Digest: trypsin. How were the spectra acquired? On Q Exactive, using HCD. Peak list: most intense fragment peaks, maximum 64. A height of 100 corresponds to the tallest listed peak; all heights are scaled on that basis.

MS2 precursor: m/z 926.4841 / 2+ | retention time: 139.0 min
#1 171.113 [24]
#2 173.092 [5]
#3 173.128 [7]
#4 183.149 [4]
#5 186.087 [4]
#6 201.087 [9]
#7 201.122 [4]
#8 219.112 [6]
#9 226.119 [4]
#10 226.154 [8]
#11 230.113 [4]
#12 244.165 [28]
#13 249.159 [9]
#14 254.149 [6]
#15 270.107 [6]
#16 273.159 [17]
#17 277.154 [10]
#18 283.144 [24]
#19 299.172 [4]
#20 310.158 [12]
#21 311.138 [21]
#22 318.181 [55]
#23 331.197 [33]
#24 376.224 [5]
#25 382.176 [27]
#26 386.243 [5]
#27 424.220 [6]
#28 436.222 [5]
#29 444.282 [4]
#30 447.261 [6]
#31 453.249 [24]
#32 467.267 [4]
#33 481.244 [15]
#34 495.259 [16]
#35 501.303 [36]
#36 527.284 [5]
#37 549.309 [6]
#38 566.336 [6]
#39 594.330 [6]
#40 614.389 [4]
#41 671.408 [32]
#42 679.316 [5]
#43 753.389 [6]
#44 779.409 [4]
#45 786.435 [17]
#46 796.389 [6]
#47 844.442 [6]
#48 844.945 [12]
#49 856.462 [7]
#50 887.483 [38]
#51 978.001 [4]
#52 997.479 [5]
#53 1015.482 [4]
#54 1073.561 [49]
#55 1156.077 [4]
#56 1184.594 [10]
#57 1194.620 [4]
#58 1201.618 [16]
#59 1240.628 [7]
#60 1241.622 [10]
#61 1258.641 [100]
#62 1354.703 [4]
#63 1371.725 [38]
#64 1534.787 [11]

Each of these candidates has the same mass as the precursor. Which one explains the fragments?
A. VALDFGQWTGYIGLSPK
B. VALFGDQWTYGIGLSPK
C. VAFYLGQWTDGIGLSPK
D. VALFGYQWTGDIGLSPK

Best fit: C
Match counts for b and y ions: 6 for A, 7 for B, 18 for C and 11 for D.

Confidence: near certain, 99%
Interpreted peaks: [(171.11, "b2"), (173.13, "internal-LS-CO"), (186.09, "internal-GQ"), (201.12, "internal-LS"), (219.11, "internal-AF"), (226.15, "y2-H2O"), (244.17, "y2"), (249.16, "internal-YL-CO"), (277.15, "internal-YL"), (283.14, "internal-FY-CO"), (299.17, "internal-LGQ"), (311.14, "internal-FY"), (318.18, "b3"), (331.20, "y3"), (382.18, "internal-AFY"), (424.22, "internal-FYL"), (444.28, "y4"), (453.25, "a4"), (481.24, "b4"), (495.26, "internal-AFYL"), (501.30, "y5"), (566.34, "a5"), (594.33, "b5"), (614.39, "y6"), (671.41, "y7"), (779.41, "b7"), (786.44, "y8"), (887.48, "y9"), (1073.56, "y10"), (1184.59, "y11-NH3"), (1201.62, "y11"), (1240.63, "y12-H2O"), (1241.62, "y12-NH3"), (1258.64, "y12"), (1354.70, "y13-NH3"), (1371.73, "y13"), (1534.79, "y14")]